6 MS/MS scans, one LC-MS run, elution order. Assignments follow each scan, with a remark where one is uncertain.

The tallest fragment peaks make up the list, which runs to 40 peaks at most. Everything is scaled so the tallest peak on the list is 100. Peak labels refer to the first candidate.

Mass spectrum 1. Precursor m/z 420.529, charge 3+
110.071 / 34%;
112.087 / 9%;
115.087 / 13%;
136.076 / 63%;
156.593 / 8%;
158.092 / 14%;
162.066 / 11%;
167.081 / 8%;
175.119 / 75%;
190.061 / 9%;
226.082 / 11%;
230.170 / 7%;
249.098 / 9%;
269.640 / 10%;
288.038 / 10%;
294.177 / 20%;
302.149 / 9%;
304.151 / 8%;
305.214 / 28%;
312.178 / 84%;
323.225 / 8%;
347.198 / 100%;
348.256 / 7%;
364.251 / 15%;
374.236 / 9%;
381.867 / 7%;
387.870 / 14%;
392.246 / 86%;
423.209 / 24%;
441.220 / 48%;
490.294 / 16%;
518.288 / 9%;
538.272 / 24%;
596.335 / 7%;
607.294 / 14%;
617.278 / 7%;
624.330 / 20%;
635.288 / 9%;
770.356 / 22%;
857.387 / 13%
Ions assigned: y(1) (175.119) | y(2) (312.178) | y(2)^2 (156.593) | y(3) (441.220) | y(4) (538.272) | y(4)^2 (269.640) | b(1) (392.246) | y(1)-NH3 (158.092) | y(3)-H2O (423.209) | y(5)-H3PO4 (607.294) | y(5)-H3PO4^2 (304.151) | y(6)-H3PO4 (770.356) | b(3)-H3PO4 (624.330) | a(1) (364.251) | prec-H3PO4^3 (387.870) | Imm-H (110.071) | Imm-R-NH3 (112.087) | Imm-Y (136.076) | intact tag (305.214)
Proposed peptide: [+304.2071]-SYS[+79.9663]PEHR
Estimated probability: 99%
Could also be: nothing close
Backbone bonds with an ion: 5 of 6

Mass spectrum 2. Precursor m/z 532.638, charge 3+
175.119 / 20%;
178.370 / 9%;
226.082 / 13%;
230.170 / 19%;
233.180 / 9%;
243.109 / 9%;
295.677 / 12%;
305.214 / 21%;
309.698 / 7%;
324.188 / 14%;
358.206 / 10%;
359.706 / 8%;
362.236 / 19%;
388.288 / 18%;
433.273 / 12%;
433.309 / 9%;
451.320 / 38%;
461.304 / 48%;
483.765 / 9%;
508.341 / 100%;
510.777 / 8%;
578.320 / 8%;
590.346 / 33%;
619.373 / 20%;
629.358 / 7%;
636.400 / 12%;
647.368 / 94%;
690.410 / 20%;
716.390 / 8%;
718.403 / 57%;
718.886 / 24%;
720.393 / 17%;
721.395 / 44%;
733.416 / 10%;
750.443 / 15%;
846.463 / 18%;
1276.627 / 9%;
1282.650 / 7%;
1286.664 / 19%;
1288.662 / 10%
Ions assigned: y(1) (451.320) | y(2) (508.341) | y(3) (636.400) | y(4) (750.443) | b(1) (362.236) | b(2) (461.304) | b(3) (590.346) | b(4) (647.368) | b(5) (718.403) | b(6) (846.463) | y(3)-NH3 (619.373) | y(4)-NH3 (733.416) | b(4)-H2O (629.358) | a(2) (433.309) | a(5) (690.410) | internal QN (243.109) | intact tag (305.214)
Proposed peptide: [+304.2071]-GVEGAQNQGK[+304.2071]
Estimated probability: 99%
Could also be: nothing close
Backbone bonds with an ion: 9 of 9

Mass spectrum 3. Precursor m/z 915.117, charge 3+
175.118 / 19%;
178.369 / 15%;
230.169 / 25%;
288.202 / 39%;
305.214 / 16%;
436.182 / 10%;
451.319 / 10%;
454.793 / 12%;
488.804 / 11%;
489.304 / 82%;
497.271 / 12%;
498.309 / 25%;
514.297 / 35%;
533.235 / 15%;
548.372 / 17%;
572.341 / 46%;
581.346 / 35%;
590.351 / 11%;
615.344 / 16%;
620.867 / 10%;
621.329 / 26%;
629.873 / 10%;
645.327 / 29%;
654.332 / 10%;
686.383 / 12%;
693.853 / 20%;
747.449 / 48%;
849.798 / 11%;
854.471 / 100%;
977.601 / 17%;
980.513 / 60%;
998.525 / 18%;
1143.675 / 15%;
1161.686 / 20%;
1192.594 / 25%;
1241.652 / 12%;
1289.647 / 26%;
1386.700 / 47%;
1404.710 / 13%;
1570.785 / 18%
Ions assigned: y(1) (175.118) | y(2) (288.202) | y(4) (514.297) | y(5) (615.344) | y(6) (686.383) | y(8) (854.471) | b(3)^2 (454.793) | y(4)-NH3 (497.271) | y(10)-H3PO4 (980.513) | y(12)-H3PO4 (1192.594) | y(13)-H3PO4 (1289.647) | y(13)-H3PO4^2 (645.327) | y(14)-H3PO4 (1386.700) | y(14)-H3PO4^2 (693.853) | y(16)-H3PO4 (1570.785) | b(4)-H3PO4 (977.601) | b(4)-H3PO4^2 (489.304) | b(6)-H3PO4 (1161.686) | b(6)-H2O (1241.652) | b(6)-H3PO4^2 (581.346) | b(6)-H2O^2 (621.329) | b(7)-H3PO4^2 (629.873) | intact tag (305.214)
Proposed peptide: [+304.2071]-GNK[+304.2071]S[+79.9663]PSPPPDGS[+79.9663]PAATPEIR
Estimated probability: 95%
Could also be: nothing close
Backbone bonds with an ion: 7 of 19

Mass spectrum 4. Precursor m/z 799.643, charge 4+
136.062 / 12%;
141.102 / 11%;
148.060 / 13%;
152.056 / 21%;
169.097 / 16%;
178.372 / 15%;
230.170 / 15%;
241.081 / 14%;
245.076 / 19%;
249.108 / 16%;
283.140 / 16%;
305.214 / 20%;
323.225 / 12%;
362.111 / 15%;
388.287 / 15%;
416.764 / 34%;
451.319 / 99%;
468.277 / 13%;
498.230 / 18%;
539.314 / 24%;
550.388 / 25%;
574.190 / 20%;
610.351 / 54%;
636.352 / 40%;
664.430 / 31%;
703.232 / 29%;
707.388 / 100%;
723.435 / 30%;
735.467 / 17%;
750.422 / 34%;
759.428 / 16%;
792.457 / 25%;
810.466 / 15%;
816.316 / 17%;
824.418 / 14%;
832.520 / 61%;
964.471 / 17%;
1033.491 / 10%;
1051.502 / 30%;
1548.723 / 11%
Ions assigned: y(1) (451.319) | y(2) (550.388) | y(3) (664.430) | y(4) (735.467) | y(5) (832.520) | y(5)^2 (416.764) | y(12)^2 (824.418) | b(3) (636.352) | b(4) (707.388) | b(6) (964.471) | b(7) (1051.502) | b(12) (1548.723) | b(7)-H2O (1033.491) | internal AP-CO (141.102) | internal AP (169.097) | internal DE (245.076) | internal PAN (283.140) | internal PPS[+79.9663] (362.111) | internal PGSQQ (498.230) | internal PPS[+79.9663]PD (574.190) | internal PPS[+79.9663]PDE (703.232) | intact tag (305.214)
Proposed peptide: [+304.2071]-TTEAPC[+57.0215]SPGSQQPPS[+79.9663]PDELPANVK[+304.2071]
Estimated probability: 90%
Could also be: nothing close
Backbone bonds with an ion: 10 of 23

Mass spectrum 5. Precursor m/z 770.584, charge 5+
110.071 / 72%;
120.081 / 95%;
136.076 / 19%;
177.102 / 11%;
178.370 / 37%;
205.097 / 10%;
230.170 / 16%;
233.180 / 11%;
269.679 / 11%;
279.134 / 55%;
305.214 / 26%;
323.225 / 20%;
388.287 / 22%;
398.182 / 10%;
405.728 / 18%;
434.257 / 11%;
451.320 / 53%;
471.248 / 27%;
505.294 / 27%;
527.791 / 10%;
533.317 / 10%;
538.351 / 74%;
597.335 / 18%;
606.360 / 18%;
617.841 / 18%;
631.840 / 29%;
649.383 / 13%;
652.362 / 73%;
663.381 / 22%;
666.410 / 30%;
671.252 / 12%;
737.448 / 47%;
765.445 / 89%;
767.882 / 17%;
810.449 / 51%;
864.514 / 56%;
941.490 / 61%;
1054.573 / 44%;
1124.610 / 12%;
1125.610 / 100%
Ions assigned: y(1) (451.320) | y(2) (538.351) | y(2)^2 (269.679) | y(3) (666.410) | y(4) (737.448) | b(1) (434.257) | b(2) (505.294) | b(3) (652.362) | b(4) (765.445) | b(5) (864.514) | y(3)-NH3 (649.383) | Imm-F (120.081) | intact tag (305.214)
Proposed peptide: [+304.2071]-EAFLVLS[+79.9663]DEEDLSC[+57.0215]GK[+304.2071]DESEAVAQSK[+304.2071]
Estimated probability: 70%
Could also be: [+304.2071]-EAFLVLSDEEDLSC[+57.0215]GK[+304.2071]DES[+79.9663]EAVAQSK[+304.2071] (prob. 10%); [+304.2071]-EAFLVLSDEEDLS[+79.9663]C[+57.0215]GK[+304.2071]DESEAVAQSK[+304.2071] (prob. 5%)

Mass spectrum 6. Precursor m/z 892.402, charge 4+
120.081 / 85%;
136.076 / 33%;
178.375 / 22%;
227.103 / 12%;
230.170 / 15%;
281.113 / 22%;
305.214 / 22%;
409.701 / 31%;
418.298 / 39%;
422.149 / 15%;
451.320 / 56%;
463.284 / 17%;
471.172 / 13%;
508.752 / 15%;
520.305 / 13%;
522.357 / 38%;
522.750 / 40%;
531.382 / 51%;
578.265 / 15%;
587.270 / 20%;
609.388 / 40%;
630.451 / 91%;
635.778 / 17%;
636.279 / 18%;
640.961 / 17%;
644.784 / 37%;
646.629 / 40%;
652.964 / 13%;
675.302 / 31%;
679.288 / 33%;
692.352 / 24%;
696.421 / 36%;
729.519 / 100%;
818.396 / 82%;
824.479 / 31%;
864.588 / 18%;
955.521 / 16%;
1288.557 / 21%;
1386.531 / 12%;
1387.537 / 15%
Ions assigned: y(1) (451.320) | y(2) (522.357) | y(3) (609.388) | y(4) (696.421) | y(5) (824.479) | y(6) (955.521) | b(2) (463.284) | b(3) (520.305) | b(5) (692.352) | b(11) (1386.531) | b(7)-H3PO4 (818.396) | b(11)-H3PO4 (1288.557) | internal C[+57.0215]NF (422.149) | internal PEED (471.172) | Imm-F (120.081) | Imm-Y (136.076) | intact tag (305.214) | b(11) iso1 (1387.537)
Proposed peptide: [+304.2071]-GTGGDS[+79.9663]GPEEDYLSLGAEAC[+57.0215]NFMQSSAK[+304.2071]
Estimated probability: 90%
Could also be: nothing close
Backbone bonds with an ion: 10 of 27

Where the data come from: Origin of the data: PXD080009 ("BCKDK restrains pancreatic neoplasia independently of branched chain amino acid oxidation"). The sample comes from Mus musculus. Mouse pancreas tissue from a KRAS G12D PanIN model was analysed to study the role of BCKDK and BCKDH complex loss in pancreatic neoplasia. Phosphopeptides were enriched and quantified with TMT 16-plex labelling. The peptides come from proteins digested with trypsin. MS/MS on Orbitrap Fusion Lumos, fragmentation by HCD.